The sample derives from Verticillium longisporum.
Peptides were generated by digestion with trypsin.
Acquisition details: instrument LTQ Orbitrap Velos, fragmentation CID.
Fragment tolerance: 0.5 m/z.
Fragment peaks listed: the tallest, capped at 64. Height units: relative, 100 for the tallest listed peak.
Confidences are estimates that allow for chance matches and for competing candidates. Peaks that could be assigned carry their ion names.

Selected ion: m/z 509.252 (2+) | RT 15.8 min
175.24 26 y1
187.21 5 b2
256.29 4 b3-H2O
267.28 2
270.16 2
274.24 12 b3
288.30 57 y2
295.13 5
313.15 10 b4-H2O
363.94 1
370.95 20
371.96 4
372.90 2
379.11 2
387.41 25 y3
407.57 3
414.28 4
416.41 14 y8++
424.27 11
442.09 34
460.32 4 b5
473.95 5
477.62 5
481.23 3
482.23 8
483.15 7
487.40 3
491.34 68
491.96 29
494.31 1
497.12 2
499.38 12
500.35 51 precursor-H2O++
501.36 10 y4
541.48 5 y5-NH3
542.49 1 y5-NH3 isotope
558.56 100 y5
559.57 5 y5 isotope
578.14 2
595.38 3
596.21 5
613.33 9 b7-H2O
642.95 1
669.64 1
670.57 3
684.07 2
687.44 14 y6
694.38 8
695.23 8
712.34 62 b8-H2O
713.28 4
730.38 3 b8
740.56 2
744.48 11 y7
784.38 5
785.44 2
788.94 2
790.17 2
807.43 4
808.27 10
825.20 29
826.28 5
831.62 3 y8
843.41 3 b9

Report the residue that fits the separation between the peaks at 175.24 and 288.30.
The match is leucine or isoleucine (L/I): gap 113.06, residue mass 113.08.

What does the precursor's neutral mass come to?
Taking the proton mass 1.00728 off the m/z and then multiplying by 2 gives 1016.489 Da.

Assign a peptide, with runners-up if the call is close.
EGSGEGNVIR (prob. 99%)

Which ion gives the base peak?
The peak at m/z 558.56 comes from y5, that is, the last 5 residues (GNVIR), charge 1+.

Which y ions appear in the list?
y1, y2, y3, y4, y5, y6, y7 and y8.

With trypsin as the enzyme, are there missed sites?
None present.